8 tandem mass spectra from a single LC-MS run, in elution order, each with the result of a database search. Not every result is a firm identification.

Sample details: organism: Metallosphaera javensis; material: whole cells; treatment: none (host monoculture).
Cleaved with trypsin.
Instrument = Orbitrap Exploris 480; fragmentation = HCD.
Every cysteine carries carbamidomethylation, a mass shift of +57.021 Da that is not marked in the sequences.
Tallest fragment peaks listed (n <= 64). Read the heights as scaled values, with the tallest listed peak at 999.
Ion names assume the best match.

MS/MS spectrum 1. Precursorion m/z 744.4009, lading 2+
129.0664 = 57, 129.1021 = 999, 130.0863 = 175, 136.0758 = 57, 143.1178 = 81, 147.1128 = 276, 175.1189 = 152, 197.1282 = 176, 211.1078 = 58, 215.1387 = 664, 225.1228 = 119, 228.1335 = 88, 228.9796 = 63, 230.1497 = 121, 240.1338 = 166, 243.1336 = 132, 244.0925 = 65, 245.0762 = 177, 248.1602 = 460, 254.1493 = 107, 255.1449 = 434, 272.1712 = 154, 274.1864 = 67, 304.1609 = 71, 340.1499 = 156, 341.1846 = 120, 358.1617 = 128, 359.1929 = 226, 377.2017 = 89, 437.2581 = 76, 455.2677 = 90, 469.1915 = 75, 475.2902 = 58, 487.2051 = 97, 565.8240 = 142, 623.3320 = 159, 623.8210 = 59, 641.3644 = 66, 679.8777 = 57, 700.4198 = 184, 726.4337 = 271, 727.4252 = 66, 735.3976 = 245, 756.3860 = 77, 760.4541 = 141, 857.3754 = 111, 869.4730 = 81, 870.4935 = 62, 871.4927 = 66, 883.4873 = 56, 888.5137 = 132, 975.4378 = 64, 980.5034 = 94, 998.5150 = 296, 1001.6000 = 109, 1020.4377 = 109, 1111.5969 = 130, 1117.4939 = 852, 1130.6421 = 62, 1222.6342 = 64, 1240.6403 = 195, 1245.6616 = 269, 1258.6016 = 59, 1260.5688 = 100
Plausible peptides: none found
Neutral mass: 1486.787 Da

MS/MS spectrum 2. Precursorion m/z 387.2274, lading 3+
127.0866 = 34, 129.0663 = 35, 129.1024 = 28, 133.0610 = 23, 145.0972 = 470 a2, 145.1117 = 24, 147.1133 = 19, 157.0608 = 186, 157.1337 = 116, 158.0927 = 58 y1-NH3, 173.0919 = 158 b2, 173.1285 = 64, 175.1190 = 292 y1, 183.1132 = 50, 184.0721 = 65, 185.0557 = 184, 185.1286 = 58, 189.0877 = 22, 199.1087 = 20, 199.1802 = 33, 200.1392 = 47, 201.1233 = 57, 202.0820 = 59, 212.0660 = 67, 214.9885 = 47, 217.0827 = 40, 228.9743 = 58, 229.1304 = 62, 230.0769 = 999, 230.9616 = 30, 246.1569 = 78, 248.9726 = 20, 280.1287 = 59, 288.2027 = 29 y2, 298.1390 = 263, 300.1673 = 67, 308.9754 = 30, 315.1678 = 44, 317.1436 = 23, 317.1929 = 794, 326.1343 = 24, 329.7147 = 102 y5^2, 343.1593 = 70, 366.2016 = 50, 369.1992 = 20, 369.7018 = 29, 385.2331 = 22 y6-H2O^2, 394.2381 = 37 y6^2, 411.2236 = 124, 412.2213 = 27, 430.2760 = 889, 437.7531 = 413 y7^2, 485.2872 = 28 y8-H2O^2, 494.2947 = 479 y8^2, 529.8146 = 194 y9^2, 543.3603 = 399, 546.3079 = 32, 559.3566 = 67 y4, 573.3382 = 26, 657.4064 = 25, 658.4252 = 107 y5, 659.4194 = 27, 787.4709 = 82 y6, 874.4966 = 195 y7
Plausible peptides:
- TALSEVEK[Methyl]LR, probability 65%
- TALSEVE[Methyl]KLR, probability 20%
Neutral mass: 1158.660 Da

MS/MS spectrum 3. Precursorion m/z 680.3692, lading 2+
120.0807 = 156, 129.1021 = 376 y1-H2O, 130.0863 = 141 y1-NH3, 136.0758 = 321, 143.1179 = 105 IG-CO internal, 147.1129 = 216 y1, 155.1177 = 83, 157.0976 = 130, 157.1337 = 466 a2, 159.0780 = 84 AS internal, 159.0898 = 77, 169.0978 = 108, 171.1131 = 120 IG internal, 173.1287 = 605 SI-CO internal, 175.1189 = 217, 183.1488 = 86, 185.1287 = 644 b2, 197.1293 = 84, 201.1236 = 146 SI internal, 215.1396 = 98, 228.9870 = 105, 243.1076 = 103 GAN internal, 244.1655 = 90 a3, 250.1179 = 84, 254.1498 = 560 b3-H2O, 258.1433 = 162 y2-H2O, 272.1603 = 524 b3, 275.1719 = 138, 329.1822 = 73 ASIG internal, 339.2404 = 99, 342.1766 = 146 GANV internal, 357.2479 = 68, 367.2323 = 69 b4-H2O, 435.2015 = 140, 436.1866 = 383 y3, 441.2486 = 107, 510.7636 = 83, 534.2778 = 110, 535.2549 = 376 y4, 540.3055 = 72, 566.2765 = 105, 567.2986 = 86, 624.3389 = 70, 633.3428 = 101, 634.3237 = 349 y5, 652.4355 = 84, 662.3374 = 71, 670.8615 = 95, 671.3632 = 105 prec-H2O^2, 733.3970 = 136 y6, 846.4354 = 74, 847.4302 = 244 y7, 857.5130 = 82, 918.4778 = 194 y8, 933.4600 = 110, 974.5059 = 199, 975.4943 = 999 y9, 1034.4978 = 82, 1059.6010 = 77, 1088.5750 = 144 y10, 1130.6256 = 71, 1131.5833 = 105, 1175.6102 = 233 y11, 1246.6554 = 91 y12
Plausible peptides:
- LASIGANVVVCQ[Deamidated]K, probability 65%
Neutral mass: 1358.724 Da

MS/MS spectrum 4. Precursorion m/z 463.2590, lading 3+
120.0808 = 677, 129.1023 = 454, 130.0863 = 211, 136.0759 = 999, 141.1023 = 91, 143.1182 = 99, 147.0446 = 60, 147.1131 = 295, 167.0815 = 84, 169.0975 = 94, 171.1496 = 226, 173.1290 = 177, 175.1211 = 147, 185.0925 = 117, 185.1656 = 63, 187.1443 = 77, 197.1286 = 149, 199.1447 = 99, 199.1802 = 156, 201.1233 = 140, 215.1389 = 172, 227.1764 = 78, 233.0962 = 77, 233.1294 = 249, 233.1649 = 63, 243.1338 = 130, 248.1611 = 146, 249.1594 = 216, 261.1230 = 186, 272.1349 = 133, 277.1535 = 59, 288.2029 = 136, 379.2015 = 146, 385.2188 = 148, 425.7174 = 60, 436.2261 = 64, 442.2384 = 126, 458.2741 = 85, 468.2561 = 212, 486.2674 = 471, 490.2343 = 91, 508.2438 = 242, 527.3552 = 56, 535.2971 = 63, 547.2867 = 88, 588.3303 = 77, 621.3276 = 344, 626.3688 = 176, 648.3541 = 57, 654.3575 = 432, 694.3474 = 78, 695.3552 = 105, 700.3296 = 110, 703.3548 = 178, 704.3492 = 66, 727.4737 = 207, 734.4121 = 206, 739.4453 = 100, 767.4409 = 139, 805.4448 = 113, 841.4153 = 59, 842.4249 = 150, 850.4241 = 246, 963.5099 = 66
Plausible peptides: no peptide assigned
Neutral mass: 1386.755 Da

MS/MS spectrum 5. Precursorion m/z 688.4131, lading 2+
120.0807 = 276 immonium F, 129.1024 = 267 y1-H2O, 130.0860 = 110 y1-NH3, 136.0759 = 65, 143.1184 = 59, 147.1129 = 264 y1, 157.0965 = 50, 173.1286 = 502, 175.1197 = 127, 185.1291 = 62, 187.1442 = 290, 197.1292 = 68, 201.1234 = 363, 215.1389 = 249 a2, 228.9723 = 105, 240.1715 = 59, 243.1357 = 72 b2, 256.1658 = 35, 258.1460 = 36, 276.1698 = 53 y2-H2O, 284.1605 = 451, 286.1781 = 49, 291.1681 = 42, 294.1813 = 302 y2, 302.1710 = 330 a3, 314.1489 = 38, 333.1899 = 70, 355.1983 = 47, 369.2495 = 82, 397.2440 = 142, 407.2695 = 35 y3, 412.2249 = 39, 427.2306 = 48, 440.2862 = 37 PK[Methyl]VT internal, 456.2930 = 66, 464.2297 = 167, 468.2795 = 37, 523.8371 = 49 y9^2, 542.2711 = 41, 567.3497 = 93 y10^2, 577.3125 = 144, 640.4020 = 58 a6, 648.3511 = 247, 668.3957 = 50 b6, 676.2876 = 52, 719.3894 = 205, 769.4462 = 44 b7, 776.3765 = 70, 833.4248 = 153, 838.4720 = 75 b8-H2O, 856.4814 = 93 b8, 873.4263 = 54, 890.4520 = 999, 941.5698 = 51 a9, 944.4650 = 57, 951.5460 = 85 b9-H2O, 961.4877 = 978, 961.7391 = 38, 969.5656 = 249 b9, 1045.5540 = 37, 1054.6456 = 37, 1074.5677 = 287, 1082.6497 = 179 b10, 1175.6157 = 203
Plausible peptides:
- LESPK[Methyl]VTSLIFK, probability 85%
Backbone bonds with an ion: 8 of 11
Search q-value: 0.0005
Neutral mass: 1374.812 Da
Residues the ladder does not order: L1-E2, P4-V6

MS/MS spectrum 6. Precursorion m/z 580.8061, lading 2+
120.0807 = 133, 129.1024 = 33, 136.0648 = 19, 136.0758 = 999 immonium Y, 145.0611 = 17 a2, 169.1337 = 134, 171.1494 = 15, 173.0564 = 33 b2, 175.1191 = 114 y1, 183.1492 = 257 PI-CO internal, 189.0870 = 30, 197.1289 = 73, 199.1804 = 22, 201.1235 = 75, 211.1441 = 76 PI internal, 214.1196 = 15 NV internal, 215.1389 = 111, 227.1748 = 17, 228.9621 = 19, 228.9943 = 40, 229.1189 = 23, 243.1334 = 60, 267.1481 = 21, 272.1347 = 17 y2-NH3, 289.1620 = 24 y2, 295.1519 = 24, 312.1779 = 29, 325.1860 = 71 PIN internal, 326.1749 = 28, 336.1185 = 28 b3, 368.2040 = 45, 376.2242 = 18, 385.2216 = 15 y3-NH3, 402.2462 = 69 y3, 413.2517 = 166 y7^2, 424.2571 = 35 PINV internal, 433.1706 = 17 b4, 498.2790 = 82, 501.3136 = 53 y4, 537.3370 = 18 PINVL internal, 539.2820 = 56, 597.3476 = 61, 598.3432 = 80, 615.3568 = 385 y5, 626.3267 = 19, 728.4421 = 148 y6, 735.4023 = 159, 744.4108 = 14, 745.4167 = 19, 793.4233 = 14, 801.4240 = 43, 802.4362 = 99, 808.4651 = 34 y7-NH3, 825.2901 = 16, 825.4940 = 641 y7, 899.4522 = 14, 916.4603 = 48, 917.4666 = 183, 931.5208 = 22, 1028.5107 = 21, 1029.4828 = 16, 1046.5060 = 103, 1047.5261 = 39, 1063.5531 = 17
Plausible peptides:
- N[Deamidated]GYPINVLNR, probability 98%
Backbone bonds with an ion: 8 of 9
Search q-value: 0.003
Neutral mass: 1159.598 Da
Residues the ladder does not order: N1-G2

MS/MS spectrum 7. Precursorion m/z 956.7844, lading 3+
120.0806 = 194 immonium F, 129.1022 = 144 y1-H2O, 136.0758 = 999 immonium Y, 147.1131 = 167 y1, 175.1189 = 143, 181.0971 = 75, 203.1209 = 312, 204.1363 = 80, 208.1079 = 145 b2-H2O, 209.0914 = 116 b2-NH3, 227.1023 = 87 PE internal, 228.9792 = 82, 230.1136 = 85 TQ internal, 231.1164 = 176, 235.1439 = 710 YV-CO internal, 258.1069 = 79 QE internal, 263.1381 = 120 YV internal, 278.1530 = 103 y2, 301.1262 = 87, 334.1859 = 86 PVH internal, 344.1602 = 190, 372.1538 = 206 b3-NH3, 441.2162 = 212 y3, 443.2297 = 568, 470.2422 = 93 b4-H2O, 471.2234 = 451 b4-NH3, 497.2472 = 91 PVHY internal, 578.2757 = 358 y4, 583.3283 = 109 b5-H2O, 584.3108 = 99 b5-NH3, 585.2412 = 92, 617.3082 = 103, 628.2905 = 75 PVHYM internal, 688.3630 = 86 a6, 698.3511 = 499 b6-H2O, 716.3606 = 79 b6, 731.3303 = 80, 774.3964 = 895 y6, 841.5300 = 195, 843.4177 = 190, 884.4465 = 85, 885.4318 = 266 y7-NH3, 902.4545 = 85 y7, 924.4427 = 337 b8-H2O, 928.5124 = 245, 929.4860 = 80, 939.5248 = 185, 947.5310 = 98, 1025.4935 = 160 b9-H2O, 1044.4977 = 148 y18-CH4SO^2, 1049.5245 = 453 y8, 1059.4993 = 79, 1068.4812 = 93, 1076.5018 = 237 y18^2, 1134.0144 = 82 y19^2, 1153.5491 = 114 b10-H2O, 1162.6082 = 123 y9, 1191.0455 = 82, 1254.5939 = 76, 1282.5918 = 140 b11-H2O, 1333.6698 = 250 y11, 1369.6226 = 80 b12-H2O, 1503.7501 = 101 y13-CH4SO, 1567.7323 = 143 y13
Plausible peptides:
- QPYVIDPETQESM[Oxidation]GNIFQPVHYMK isolated at M+1, probability 99%
Backbone bonds with an ion: 12 of 23
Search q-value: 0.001
Neutral mass: 2867.331 Da (M+1 peak)
Residues the ladder does not order: Q1-I5, P7-E11, S12-M13, G14-N15, P19-V20

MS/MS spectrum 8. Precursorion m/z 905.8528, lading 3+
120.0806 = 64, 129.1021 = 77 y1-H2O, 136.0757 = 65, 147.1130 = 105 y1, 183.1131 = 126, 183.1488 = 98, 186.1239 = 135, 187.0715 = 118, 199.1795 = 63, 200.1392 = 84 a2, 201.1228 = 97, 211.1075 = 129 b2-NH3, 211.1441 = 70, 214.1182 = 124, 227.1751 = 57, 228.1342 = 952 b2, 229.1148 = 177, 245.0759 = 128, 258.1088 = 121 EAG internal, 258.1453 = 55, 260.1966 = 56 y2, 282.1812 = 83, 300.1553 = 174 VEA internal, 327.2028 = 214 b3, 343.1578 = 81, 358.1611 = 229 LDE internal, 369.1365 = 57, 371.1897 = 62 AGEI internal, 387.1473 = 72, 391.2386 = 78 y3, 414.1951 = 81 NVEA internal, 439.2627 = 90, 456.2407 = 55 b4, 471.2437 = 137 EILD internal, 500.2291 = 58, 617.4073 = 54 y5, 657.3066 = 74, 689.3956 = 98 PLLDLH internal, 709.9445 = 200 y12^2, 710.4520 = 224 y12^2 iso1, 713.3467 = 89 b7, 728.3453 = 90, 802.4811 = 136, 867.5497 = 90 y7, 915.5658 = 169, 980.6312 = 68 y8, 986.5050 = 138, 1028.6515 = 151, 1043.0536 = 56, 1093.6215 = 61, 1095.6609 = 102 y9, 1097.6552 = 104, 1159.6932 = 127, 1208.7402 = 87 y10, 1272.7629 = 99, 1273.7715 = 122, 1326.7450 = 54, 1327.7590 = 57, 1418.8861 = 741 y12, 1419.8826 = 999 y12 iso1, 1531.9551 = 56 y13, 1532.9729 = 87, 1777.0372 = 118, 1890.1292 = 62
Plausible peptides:
- INVEAGEILDEIPLLDLHLLIMLK isolated at M+1, probability 99%
Backbone bonds with an ion: 14 of 23
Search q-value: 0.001
Neutral mass: 2714.537 Da (M+1 peak)
Residues the ladder does not order: I1-N2, A5-E7, I8-E11, P13-L14, H18-L19